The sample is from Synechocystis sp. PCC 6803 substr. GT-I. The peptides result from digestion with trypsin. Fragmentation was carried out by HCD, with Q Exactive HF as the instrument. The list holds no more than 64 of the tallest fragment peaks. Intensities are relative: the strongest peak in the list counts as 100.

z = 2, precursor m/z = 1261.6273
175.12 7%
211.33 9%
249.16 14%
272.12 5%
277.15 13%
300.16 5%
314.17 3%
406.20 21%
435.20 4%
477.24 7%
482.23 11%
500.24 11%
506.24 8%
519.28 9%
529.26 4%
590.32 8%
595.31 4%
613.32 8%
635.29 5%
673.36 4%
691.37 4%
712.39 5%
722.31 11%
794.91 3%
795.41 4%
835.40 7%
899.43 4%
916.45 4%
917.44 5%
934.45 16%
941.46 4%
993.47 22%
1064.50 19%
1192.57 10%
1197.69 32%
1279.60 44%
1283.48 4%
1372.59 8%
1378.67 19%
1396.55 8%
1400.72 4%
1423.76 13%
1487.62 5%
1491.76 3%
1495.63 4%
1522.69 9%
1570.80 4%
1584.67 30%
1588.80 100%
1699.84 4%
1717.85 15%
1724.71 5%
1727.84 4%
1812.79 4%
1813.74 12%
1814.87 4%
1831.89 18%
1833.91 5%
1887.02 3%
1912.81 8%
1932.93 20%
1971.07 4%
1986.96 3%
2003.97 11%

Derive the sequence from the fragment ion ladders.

Since the precursor at m/z 1261.6273 has charge 2+, its neutral mass is 2521.240 Da.

The y ions, taken from the C-terminus, build up from water plus a proton (19.018):
y1 175.12: +156.10 = R
y3 435.20: +260.08 = a gap (could be E + M, in either order)
y4 506.24: +71.04 = A
y5 635.29: +129.05 = E
y6 722.31: +87.02 = S
y7 835.40: +113.09 = L/I
y9 993.47: +158.07 = a gap (could be A + S, or G + T, in either order)
y10 1064.50: +71.03 = A
y11 1192.57: +128.07 = Q
y12 1279.60: +87.03 = S
y13 1378.67: +99.07 = V
y14 1491.76: +113.09 = L/I
y15 1588.80: +97.04 = P
y16 1717.85: +129.05 = E
y17 1831.89: +114.04 = N
y18 1932.93: +101.04 = T
y19 2003.97: +71.04 = A
What remains between the final y ion and the whole peptide (MH+)? 518.28 = residues left unassigned

The b ladder begins at 1.007 (a proton) and is read from the N-terminus:
b2 277.15: +276.14 = a gap (could be L/I + Y, in either order)
b3 406.20: +129.05 = E
b4 519.28: +113.08 = L/I
b5 590.32: +71.04 = A
b6 691.37: +101.05 = T
b8 934.45: +243.08 = a gap (could be D + Q, or E + N, in either order)

What the steps support is [276.14 Da]ELATNEPLVSQA[158.07 Da]LSEA[260.08 Da]R; they leave the rest open. L is written for L/I.

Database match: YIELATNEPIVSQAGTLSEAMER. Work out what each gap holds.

276.14 = YI (calculated 276.147)
158.07 = GT (calculated 158.069)
260.08 = ME (calculated 260.083)
Whole peptide: calculated 2521.237 Da, measured 2521.240.

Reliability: 99%
Assigned peaks: y1 175.12, a2 249.16, b2 277.15, internal ELA 314.17, b3 406.20, y3 435.20, y4 506.24, b4 519.28, b5 590.32, y5 635.29, b6-18 673.36, b6 691.37, y6 722.31, y15^2 794.91, y15^2 M+1 795.41, y7 835.40, y17^2 916.45, b8 934.45, y9 993.47, y10 1064.50, y11 1192.57, y12 1279.60, y13 1378.67, y14 1491.76, y15-18 1570.80, y15 1588.80, y16-18 1699.84, y16 1717.85, y17-17 1814.87, y17 1831.89, y18 1932.93, y19 2003.97